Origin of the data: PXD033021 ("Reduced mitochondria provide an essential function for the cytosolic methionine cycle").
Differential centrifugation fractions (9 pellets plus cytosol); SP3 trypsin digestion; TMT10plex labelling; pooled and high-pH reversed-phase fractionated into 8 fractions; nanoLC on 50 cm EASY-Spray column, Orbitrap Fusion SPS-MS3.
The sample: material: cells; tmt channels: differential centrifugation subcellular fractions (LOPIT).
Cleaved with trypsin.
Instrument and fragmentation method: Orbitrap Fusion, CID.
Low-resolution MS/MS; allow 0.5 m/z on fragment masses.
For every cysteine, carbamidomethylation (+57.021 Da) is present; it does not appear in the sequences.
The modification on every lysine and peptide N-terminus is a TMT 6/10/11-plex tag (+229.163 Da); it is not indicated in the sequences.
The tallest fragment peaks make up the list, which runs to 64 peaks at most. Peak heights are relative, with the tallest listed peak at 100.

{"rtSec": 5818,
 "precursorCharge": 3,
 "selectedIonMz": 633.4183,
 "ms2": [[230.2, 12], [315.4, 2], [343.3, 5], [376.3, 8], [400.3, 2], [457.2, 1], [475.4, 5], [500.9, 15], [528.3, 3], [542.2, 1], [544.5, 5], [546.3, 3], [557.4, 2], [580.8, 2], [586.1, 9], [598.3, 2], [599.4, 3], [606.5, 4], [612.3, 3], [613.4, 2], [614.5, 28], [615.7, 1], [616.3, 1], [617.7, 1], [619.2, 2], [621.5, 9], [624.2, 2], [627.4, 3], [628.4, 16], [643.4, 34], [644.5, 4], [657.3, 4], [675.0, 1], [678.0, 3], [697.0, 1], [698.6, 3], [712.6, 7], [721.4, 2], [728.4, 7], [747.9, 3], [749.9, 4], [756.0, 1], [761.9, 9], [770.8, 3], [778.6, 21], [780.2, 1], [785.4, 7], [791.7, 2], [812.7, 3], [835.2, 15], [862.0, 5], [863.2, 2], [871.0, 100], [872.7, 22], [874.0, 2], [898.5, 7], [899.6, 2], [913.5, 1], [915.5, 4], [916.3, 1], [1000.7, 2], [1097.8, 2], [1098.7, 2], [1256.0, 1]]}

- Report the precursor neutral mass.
  With 1.00728 as the proton mass, (m/z − 1.00728) × 3 = 1897.233 Da.

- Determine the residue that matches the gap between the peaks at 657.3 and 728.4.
  Between the peaks lies a gap of 71.1, matching alanine (A), for which the residue mass is 71.0.

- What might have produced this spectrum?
  LGGSLAGIKPAVK (confident)

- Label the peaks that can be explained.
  [(315.4, "a1"), (343.3, "b1"), (376.3, "y1"), (475.4, "y2"), (500.9, "y5++"), (528.3, "y3-H2O"), (546.3, "y3"), (557.4, "y6++"), (586.1, "y7++"), (621.5, "y8++"), (628.4, "b9++"), (643.4, "y4"), (644.5, "y4 isotope"), (657.3, "b5"), (678.0, "y9++"), (728.4, "b6"), (749.9, "y11++"), (761.9, "b12++"), (778.6, "y12++"), (785.4, "b7"), (898.5, "b8"), (899.6, "b8 isotope"), (1000.7, "y5")]